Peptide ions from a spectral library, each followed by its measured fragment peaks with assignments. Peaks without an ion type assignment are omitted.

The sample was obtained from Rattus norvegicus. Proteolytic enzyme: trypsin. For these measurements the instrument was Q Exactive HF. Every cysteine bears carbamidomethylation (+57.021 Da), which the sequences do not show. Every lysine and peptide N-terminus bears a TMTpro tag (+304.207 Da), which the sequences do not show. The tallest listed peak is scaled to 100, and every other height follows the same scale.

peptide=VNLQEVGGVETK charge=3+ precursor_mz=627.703
[157.097,6] "int VG"
[201.123,6] "int EV-CO"
[214.119,8] "int VGG"
[229.118,5] "int EV"
[242.150,5] "int LQ"
[258.108,10] "int QE"
[305.214,12] "whole tag"
[376.288,4] "a1+"
[404.283,19] "b1+"
[451.320,45] "y1+"
[518.326,80] "b2+"
[552.368,54] "y2+"
[603.415,10] "a3+"
[631.410,75] "b3+"
[663.400,19] "y3-H2O+"
[681.410,57] "y3+"
[731.473,6] "a4+"
[742.441,6] "b4-NH3+"
[759.469,59] "b4+"
[780.479,7] "y4+"
[819.490,3] "y5-H2O+"
[837.500,13] "y5+"
[860.515,8] "a5+"
[871.484,11] "b5-NH3+"
[876.512,7] "y6-H2O+"
[888.511,100] "b5+"
[894.521,33] "y6+"
[987.580,14] "b6+"
[993.591,5] "y7+"
[1044.602,8] "b7+"
[1101.623,19] "b8+"
Confidence: very high, 99%

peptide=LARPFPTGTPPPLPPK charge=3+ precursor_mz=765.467
[120.081,6] "imm F"
[195.113,9] "int PP"
[305.214,10] "whole tag"
[308.197,10] "int PPL"
[405.249,19] "int PPPL"
[418.298,8] "b1+"
[451.319,43] "y1+"
[485.290,15] "b6-NH3++"
[548.372,67] "y2+"
[628.411,7] "b3-NH3+"
[855.561,17] "y5+"
[872.530,8] "b5-NH3+"
[952.614,63] "y6+"
[1049.667,28] "y7+"
[1144.680,11] "b8+"
[1217.732,89] "a9+"
[1227.714,39] "b9-H2O+"
[1245.727,100] "b9+"
[1314.784,5] "a10+"
[1324.769,32] "b10-H2O+"
[1342.780,30] "b10+"
[1411.838,6] "a11+"
[1439.832,34] "b11+"
[1536.883,10] "b12+"
[1621.974,71] "a13+"
[1649.969,57] "b13+"
[2294.389,32] "precursor+"
Confidence: very high, 99%

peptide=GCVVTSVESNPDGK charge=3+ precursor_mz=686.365
[159.113,8] "int SV-CO"
[171.076,6] "int TS-H2O"
[183.113,3] "int VT-H2O"
[185.092,5] "int PD-CO"
[187.108,6] "int SV"
[189.087,2] "int TS"
[201.123,4] "int VT"
[213.087,7] "int PD"
[229.118,4] "int VE"
[298.139,3] "int SVE-H2O"
[305.214,8] "whole tag"
[316.150,3] "int SVE"
[362.236,3] "b1+"
[451.319,13] "y1+"
[508.341,55] "y2+"
[522.266,29] "b2+"
[593.339,16] "a3+"
[605.357,4] "y3-H2O+"
[621.334,100] "b3+"
[623.368,38] "y3+"
[702.410,12] "y4-H2O+"
[803.439,27] "b5-H2O+"
[817.435,2] "y5-NH3+"
[821.450,47] "b5+"
[834.463,8] "y5+"
[880.486,3] "a6+"
[890.471,72] "b6-H2O+"
[904.469,2] "y6-NH3+"
[908.482,24] "b6+"
[921.495,9] "y6+"
[979.555,3] "a7+"
[989.540,18] "b7-H2O+"
[1007.551,8] "b7+"
[1033.515,3] "y7-NH3+"
[1050.539,5] "y7+"
[1136.594,12] "b8+"
[1205.614,6] "b9-H2O+"
[1223.625,4] "b9+"
[1319.660,2] "b10-H2O+"
[1337.669,5] "b10+"
Confidence: very high, 99%

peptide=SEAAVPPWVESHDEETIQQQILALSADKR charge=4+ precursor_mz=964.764
[110.071,14] "imm H"
[159.092,7] "imm W"
[175.119,6] "y1+"
[284.139,5] "int PW"
[304.213,12] "y2++"
[381.194,11] "int PPW"
[392.247,3] "b1+"
[480.261,8] "int VPPW"
[521.289,6] "b2+"
[592.326,19] "b3+"
[607.421,23] "y2+"
[609.303,11] "int PPWVE"
[635.368,6] "a4+"
[663.363,76] "b4+"
[696.336,5] "int PPWVES"
[734.437,11] "a5+"
[762.431,100] "b5+"
[859.484,5] "b6+"
[880.517,10] "y5+"
[1025.986,3] "b16-H2O++"
[1064.639,16] "y7+"
[1177.722,19] "y8+"
[1290.806,10] "y9+"
[1418.865,9] "y10+"
[1529.899,3] "y11-NH3+"
[1546.925,8] "y11+"
[1674.982,12] "y12+"
[1709.843,3] "b13+"
[1788.066,5] "y13+"
[1889.114,6] "y14+"
[1967.928,4] "b15+"
[2018.161,3] "y15+"
[2147.200,5] "y16+"
[2262.225,6] "y17+"
[2310.122,3] "b18+"
[2399.284,8] "y18+"
[2486.317,5] "y19+"
[2615.360,3] "y20+"
[3076.601,3] "y24-H2O+"
[3094.610,13] "y24+"
Confidence: very high, 99%